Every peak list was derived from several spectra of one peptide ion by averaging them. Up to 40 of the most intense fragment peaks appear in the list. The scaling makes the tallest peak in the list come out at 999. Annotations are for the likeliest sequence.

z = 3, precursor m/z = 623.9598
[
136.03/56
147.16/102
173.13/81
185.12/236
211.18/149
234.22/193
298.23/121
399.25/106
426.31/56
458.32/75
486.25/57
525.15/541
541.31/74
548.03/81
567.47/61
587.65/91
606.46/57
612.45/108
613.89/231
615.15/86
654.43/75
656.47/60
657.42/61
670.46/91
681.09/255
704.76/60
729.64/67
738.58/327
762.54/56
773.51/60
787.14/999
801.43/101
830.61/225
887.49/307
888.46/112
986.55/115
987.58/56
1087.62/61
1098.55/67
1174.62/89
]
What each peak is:
ion	m/z
y1	147.16
y2	234.22
y5	612.45
y7	887.49
y8	986.55
y9	1087.62
y10	1174.62
y10^2	587.65
y12^2	681.09
y13^2	738.58
y14^2	787.14
y14^3	525.15
y15^2	830.61
b2	211.18
b3	298.23
b6	567.47
b11	1098.55
b14^2	762.54
y4-NH3	458.32
y7 M+1	888.46
y8 M+1	987.58
Best match: LPSPN[Deamidated]GESTVDC[Carbamidomethyl]HQISK - 99%
Formula: C77H124N22O30S
Theoretical neutral mass: 1868.8574 Da
Explained intensity: 71%
Bond coverage: 14 of 16

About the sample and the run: Species of origin: Zea mays. Fragmented using HCD. MS2 resolution: low (0.5 m/z tolerance).